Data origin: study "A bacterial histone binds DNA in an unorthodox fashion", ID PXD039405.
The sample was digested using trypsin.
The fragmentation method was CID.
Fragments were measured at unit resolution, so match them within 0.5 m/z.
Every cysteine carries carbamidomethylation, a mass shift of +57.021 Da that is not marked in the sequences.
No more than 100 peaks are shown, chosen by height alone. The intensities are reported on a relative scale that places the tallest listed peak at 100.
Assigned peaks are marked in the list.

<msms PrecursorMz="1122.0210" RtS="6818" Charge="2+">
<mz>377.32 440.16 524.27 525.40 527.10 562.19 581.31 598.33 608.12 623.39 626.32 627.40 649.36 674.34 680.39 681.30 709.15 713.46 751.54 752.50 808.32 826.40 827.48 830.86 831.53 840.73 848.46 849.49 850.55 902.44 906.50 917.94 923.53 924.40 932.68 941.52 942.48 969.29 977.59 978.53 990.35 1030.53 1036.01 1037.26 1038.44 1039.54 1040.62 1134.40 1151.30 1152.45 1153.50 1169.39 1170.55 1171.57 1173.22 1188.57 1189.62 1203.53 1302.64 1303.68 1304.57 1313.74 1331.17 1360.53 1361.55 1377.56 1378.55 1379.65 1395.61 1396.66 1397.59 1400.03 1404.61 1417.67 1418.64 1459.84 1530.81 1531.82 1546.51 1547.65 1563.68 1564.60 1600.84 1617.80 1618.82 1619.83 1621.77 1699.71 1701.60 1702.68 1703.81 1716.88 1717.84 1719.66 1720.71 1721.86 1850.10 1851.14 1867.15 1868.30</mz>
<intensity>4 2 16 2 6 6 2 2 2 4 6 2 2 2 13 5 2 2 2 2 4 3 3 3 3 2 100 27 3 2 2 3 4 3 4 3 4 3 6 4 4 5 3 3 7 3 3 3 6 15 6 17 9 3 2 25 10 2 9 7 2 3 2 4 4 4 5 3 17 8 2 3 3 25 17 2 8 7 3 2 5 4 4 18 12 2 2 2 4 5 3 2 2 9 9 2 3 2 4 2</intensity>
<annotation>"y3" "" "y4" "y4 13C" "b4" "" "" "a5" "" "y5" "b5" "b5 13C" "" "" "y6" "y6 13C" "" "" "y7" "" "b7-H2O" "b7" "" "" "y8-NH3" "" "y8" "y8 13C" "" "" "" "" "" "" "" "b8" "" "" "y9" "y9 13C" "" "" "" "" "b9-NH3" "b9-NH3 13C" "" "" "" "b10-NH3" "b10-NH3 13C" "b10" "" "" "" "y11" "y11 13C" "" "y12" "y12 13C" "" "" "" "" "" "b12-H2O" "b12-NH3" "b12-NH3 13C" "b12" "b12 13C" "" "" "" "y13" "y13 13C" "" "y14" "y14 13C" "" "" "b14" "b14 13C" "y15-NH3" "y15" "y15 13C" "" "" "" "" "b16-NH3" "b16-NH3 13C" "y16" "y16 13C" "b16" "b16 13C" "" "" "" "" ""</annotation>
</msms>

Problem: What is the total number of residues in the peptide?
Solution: 20 residues long.

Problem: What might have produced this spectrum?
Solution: SYEM[+15.9949]VSLDNNPEPAGVFTTR
Conf.: 0.99

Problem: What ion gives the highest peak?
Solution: m/z 848.46: y8, the last 8 residues (PAGVFTTR), charge 1+.